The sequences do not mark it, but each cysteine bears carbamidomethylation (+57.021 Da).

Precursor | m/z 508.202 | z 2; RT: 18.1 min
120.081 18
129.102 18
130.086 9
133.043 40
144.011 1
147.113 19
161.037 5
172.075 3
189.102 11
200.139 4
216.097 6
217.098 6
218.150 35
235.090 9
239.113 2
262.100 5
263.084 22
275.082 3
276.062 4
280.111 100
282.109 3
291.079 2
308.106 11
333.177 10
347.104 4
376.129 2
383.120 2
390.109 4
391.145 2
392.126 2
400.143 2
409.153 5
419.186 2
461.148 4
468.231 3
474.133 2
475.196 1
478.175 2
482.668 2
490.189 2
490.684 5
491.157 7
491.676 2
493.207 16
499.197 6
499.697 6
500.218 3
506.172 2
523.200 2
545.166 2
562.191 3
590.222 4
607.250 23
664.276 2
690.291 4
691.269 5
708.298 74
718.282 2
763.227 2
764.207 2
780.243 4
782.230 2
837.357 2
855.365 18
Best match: CFTNCDAK (0.99)
Bond coverage: 7 of 7
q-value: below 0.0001
Taxon: Dicentrarchus labrax
Precursor neutral mass: 1014.389 Da
Fragment assignments:
147.113 → y1
218.150 → y2
333.177 → y3
493.207 → y4
607.250 → y5
708.298 → y6
855.365 → y7
308.106 → b2
409.153 → b3
523.200 → b4
129.102 → y1-H2O
130.086 → y1-NH3
200.139 → y2-H2O
475.196 → y4-H2O
590.222 → y5-NH3
690.291 → y6-H2O
691.269 → y6-NH3
837.357 → y7-H2O
391.145 → b3-H2O
506.172 → b4-NH3
780.243 → b6-H2O
133.043 → a1
280.111 → a2
499.197 → p-H2O++
216.097 → TN internal
275.082 → NC internal
276.062 → CD internal
347.104 → CDA internal
376.129 → TNC internal
390.109 → NCD internal
461.148 → NCDA internal
491.157 → TNCD internal
120.081 → Imm-F
499.697 → p-H2O++ 13C

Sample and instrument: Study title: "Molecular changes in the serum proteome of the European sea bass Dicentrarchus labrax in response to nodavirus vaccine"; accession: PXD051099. Taxon: Dicentrarchus labrax. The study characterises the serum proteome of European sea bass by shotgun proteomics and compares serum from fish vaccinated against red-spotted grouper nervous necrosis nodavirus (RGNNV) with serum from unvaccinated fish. Sample details: material: blood serum. Protease: trypsin. The spectra were recorded on Orbitrap Exploris 480.